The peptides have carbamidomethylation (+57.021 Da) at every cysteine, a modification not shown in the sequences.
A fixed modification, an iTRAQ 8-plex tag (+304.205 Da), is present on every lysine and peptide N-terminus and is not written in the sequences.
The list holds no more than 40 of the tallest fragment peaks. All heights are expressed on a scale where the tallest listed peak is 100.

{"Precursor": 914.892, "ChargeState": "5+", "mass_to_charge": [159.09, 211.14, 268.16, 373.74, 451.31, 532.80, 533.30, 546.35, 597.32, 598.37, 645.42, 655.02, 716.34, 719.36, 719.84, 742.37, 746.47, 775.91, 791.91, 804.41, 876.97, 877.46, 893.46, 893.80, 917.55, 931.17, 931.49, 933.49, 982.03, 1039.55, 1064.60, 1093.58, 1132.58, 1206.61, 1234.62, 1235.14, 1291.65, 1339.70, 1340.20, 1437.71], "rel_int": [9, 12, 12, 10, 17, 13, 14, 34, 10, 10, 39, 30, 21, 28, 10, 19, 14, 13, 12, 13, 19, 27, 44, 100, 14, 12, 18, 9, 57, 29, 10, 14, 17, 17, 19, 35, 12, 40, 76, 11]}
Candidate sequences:
* AAVVTGNFEEDIGATLPLGFWDPLGLVADGNQEKFDR (0.90)
Chemical formula: C193[13C]14H317N51[15N]2O63 | Calculated mass: 4569.3641 Da | Bond coverage: 17 of 36 | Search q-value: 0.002 | Protein: Uncharacterized protein (PTTT1_LOCUS19954, A0A8J9SUV6) | Residues: 26-62 | Species: Phaeodactylum tricornutum | Stretches of unproven order: A1-V3, G6-N7, E9-D11, I12-T15, P17-L18, G25-L26, A28-R37
Ions assigned:
  742.37 y10 2+
  791.91 y11 2+
  876.97 y13 2+
  933.49 y14 2+
  982.03 y15 2+
  655.02 y15 3+
  1039.55 y16 2+
  1132.58 y17 2+
  804.41 y18 3+
  1234.62 y19 2+
  1339.70 y21 2+
  893.46 y21 3+
  931.17 y22 3+
  546.35 b3
  645.42 b4
  746.47 b5
  917.55 b7
  1064.60 b8
  1437.71 b11
  211.14 int LP
  268.16 int PLG
  716.34 int PLGFWD
  159.09 immonium W
  893.80 y21 3+ iso1
  1340.20 y21 2+ iso1

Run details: Organism: Phaeodactylum tricornutum. Recorded for this sample: material: cells. Enzyme: trypsin. The instrument was LTQ Orbitrap Velos.